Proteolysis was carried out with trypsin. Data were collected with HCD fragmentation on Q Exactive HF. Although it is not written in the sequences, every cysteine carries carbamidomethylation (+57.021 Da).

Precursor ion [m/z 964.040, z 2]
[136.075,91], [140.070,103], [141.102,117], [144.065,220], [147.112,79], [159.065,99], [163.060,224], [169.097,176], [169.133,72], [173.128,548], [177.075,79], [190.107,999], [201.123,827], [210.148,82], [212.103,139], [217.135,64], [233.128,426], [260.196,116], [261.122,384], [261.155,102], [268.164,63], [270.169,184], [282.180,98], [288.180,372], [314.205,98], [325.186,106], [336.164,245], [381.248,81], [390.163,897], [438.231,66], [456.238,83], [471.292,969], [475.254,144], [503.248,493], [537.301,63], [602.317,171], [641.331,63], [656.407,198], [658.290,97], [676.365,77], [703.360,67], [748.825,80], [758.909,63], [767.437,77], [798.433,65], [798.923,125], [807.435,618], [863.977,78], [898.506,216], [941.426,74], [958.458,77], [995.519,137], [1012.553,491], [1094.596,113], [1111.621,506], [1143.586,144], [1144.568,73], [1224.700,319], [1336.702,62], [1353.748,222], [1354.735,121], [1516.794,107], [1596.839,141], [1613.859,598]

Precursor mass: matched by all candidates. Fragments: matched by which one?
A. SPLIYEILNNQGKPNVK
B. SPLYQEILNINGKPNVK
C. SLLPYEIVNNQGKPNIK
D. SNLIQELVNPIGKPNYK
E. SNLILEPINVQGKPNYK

Choice C (SLLPYEIVNNQGKPNIK).

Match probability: 99%
Matched peaks: {"471.292": "y4", "390.163": "PYE internal", "201.123": "b2", "807.435": "y14++", "1613.859": "y14", "173.128": "a2", "1111.621": "y10", "503.248": "LPYE internal", "1012.553": "y9", "233.128": "PY-CO internal", "261.122": "PY internal", "1224.700": "y11", "1353.748": "y12", "898.506": "y8", "656.407": "y6", "602.317": "PYEIV internal", "1596.839": "y14-NH3", "212.103": "PN internal", "995.519": "y9-NH3", "798.923": "y14-NH3++", "260.196": "y2", "1094.596": "y10-NH3", "1516.794": "y13", "325.186": "PNI internal", "314.205": "b3", "136.075": "immonium Y", "147.112": "y1", "863.977": "y15++", "767.437": "y7-NH3", "703.360": "b6", "798.433": "b7-H2O", "758.909": "y13++"}